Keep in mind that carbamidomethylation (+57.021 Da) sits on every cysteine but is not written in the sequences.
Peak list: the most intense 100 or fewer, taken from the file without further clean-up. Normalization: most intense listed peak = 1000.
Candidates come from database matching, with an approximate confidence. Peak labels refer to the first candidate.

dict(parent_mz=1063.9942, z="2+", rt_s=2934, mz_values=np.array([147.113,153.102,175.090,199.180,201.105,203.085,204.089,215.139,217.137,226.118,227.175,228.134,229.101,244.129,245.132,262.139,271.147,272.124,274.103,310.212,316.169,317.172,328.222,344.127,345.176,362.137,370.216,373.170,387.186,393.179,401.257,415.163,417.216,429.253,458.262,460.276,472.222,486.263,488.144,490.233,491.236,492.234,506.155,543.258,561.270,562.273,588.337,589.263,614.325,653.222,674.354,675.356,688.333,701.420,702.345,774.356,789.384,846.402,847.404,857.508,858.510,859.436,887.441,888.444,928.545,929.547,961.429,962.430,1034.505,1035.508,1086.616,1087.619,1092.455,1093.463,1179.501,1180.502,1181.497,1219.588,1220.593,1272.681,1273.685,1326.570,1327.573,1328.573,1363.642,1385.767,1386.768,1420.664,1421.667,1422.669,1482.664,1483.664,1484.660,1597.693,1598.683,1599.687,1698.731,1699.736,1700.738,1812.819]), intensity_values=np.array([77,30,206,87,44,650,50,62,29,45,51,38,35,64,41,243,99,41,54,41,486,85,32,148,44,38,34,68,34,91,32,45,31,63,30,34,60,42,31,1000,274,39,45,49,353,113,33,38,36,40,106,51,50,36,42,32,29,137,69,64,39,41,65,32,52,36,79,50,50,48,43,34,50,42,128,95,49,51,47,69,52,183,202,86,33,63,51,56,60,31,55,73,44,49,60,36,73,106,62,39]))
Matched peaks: 147.113 is y1, 175.090 is a2, 199.180 is int(II-CO), 201.105 is int(PM-CO), 203.085 is b2, 204.089 is b2 M+1, 215.139 is int(IT), 217.137 is int(MI-CO), 227.175 is int(II), 229.101 is int(PM), 244.129 is y2-H2O, 245.132 is int(MI), 262.139 is y2, 272.124 is int(DGV), 274.103 is int(TDG), 310.212 is int(IIT-H2O), 316.169 is b3, 317.172 is b3 M+1, 328.222 is int(IIT), 344.127 is int(PMD), 373.170 is int(TDGV), 387.186 is int(ITDG), 393.179 is y3, 401.257 is a4, 415.163 is int(APMD), 429.253 is b4, 472.222 is y4-H2O, 490.233 is y4, 491.236 is y4 M+1, 492.234 is y4 M+2, 543.258 is y5-H2O, 561.270 is y5, 562.273 is y5 M+1, 674.354 is y6, 675.356 is y6 M+1, 702.345 is b7, 789.384 is y7, 846.402 is y8, 847.404 is y8 M+1, 961.429 is y9, 962.430 is y9 M+1, 1179.501 is y11, 1180.502 is y11 M+1, 1181.497 is y11 M+2, 1326.570 is y12, 1327.573 is y12 M+1, 1328.573 is y12 M+2, 1482.664 is y14, 1483.664 is y14 M+1, 1484.660 is y14 M+2, 1597.693 is y15, 1698.731 is y16, 1699.736 is y16 M+1, 1700.738 is y16 M+2
Peptide matches:
1. AMIITDGVFSMDGDIAPMDK (prob. 0.99)
PTMs: none; Molecular formula: C91H147N21O31S3; Calculated monoisotopic mass: 2125.9734 Da; Matched intensity: 76%; Cleavages seen: 17 of 19; Protein's organism: Coprothermobacter proteolyticus; Measured neutral mass: 2125.974 Da

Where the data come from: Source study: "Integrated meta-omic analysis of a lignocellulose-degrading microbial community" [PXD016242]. Experimental condition: organism: SEM1b microbial consortium (Ruminiclostridium thermocellum, Coprothermobacter proteolyticus, Methanothermobacter thermautotrophicus and others); material: cells from culture; medium: spruce cellulose medium; time: 13 h. Proteins were digested with trypsin. Instrument: Q Exactive (fragmentation by HCD).